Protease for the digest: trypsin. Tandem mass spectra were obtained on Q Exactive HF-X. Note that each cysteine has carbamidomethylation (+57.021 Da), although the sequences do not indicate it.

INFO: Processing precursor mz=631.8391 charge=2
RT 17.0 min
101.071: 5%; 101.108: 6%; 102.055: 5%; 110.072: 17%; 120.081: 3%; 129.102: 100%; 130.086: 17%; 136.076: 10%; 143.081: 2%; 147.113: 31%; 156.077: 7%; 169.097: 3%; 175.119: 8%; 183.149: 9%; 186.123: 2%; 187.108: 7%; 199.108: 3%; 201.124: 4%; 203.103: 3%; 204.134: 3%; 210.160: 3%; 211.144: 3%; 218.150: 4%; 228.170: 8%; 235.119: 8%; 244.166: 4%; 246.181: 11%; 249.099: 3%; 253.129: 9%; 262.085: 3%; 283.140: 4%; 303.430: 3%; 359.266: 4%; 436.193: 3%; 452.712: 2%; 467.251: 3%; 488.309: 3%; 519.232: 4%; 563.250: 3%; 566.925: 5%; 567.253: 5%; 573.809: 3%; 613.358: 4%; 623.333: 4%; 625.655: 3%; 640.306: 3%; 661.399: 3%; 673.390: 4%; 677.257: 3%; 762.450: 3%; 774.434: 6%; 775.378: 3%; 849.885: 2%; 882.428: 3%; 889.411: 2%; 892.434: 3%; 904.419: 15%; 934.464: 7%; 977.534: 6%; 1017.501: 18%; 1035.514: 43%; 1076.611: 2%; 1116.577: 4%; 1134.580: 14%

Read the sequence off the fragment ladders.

The precursor's neutral mass is 1261.664 Da, given m/z 631.8391 and charge 2+.

y series (read from the C-terminus; start 19.018, water plus a proton):
y1 147.113: +128.095 = K
y2 246.181: +99.068 = V
y3 359.266: +113.085 = L/I
y4 488.309: +129.043 = E
y6 673.390: +185.081 = possibly A + N, or G + Q
y7 774.434: +101.044 = T
y8 934.464: +160.030 = C(+57.02)
y9 1035.514: +101.050 = T
y10 1134.580: +99.066 = V
From the final y ion to the full peptide (MH+): 128.09 = K

b ladder from the N-terminus, baseline proton = 1.007:
b2 228.170: +227.163 = possibly K + V
b 775.378: +547.208 = a stretch of undetermined residues
b 904.419: +129.041 = E
b 1017.501: +113.082 = L/I
b 1116.577: +99.076 = V
From the final b ion to the full peptide (MH+, water subtracted): 128.08 = K

Sequence with mass gaps: KVTCT<gap 185.081>ELVK. L stands for leucine or isoleucine, which have the same mass.

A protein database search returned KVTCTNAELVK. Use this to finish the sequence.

185.081: NA, 185.080 by calculation
The peptide's calculated mass is 1261.670 Da.

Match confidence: secure, 99%
What each peak is: 129.102 is y1-18, 1035.514 is y9, 147.113 is y1, 1017.501 is b9, 130.086 is y1-17, 904.419 is b8, 1134.580 is y10, 246.181 is y2, 228.170 is b2, 934.464 is y8, 774.434 is y7, 101.108 is a1, 102.055 is Imm-E, 623.333 is precursor-17(2+), 1116.577 is b10, 359.266 is y3, 673.390 is y6, 201.124 is int(VT), 262.085 is int(TC), 211.144 is b2-17, 210.160 is b2-18, 775.378 is b7, 488.309 is y4, 452.712 is b8(2+)